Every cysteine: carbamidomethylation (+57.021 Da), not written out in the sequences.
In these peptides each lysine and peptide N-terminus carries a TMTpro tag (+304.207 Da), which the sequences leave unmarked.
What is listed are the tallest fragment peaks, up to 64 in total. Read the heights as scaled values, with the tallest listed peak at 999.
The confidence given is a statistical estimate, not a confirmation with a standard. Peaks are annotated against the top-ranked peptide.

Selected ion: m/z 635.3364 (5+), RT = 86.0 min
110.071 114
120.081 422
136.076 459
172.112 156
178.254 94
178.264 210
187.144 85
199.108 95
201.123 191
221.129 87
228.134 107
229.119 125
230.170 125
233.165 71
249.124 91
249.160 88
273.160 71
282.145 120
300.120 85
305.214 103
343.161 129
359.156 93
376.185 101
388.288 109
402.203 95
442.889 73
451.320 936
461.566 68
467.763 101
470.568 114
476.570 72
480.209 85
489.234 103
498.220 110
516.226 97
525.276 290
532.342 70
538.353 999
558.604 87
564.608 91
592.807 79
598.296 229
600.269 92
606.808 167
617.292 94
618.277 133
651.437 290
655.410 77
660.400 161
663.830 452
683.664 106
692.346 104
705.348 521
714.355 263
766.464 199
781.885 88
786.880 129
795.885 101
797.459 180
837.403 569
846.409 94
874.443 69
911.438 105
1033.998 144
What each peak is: H immonium at 110.071, F immonium at 120.081, Y immonium at 136.076, int LS at 201.123, int TF-CO at 221.129, int LN at 228.134, int LD at 229.119, int TF at 249.124, cleaved tag at 305.214, int DLN at 343.161, int FLD at 376.185, b8(3+) at 442.889, y1 at 451.320, b5(2+) at 467.763, b9(3+) at 476.570, int NTYT at 480.209, b6(2+) at 525.276, b2 at 532.342, y2 at 538.353, b11(3+) at 564.608, b7-NH3(2+) at 598.296, b7(2+) at 606.808, y3 at 651.437, b3 at 660.400, b8(2+) at 663.830, b9-H2O(2+) at 705.348, b9(2+) at 714.355, y4 at 766.464, b10-H2O(2+) at 786.880, b10(2+) at 795.885, b4 at 797.459, b11-H2O(2+) at 837.403, b11(2+) at 846.409, b12-NH3(2+) at 911.438, b14(2+) at 1033.998
Proposed sequence: NLQHHDYNTYTFLDLNLDLSK
Match probability: 0.99
Not ruled out: -
Modified residues: only the fixed ones
Molecular formula: C131[13C]14H220N32[15N]4O43
Theoretical neutral mass: 3171.6486 Da
Mass error: -0.9 ppm
Intensity explained: 74%
Backbone bonds with an ion: 15 of 20
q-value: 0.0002
Protein match: NADH dehydrogenase [ubiquinone] flavoprotein 3, mitochondrial (Ndufv3, Q8BK30)

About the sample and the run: The sample was obtained from Mus musculus. The proteins had been digested by trypsin. Which instrument and fragmentation? Orbitrap Fusion Lumos and HCD.